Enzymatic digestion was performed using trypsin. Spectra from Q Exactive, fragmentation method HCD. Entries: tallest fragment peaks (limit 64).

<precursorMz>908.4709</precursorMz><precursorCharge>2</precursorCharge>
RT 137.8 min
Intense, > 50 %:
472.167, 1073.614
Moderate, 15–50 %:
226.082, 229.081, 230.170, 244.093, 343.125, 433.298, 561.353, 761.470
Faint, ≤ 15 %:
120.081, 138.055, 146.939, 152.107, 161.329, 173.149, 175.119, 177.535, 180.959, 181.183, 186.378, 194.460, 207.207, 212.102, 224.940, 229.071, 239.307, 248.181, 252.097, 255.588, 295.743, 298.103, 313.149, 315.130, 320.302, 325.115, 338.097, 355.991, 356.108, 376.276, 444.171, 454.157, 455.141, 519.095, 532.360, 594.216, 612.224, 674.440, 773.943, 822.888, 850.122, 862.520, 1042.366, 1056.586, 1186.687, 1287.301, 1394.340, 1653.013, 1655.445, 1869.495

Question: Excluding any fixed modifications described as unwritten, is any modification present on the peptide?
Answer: Yes, the peptide is modified: acetylation on the N-terminus and a TMT 6/10/11-plex tag on K15.

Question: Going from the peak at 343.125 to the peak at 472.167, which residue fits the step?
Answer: Measured gap 129.042 versus residue mass 129.043: a match to glutamate (E).

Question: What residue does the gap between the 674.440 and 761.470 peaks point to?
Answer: gap=87.030; residue=serine (S); residue mass=87.032

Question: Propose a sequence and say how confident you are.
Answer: [+42.0106]-GENEASLPNTSLQGK[+229.1629] (near certain)

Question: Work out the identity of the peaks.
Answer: int(PN) at 212.102, int(EN-H2O) at 226.082, b2 at 229.081, tag ion at 230.170, int(EN) at 244.093, int(PNT) at 313.149, a3 at 315.130, b3-H2O at 325.115, b3 at 343.125, y1 at 376.276, y2 at 433.298, a4 at 444.171, b4-H2O at 454.157, b4-NH3 at 455.141, b4 at 472.167, y3 at 561.353, b6-H2O at 612.224, y4 at 674.440, y5 at 761.470, y6 at 862.520, y8-NH3 at 1056.586, y8 at 1073.614, y9 at 1186.687

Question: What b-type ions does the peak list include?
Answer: b2, b3 and b4.

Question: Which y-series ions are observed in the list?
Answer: y1, y2, y3, y4, y5, y6, y8 and y9.

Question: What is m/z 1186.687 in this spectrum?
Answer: m/z: 1186.687 | Ion: y9 | Description: the last 9 residues (LPNTSLQGK), charge 1+

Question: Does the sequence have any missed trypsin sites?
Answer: No missed cleavages.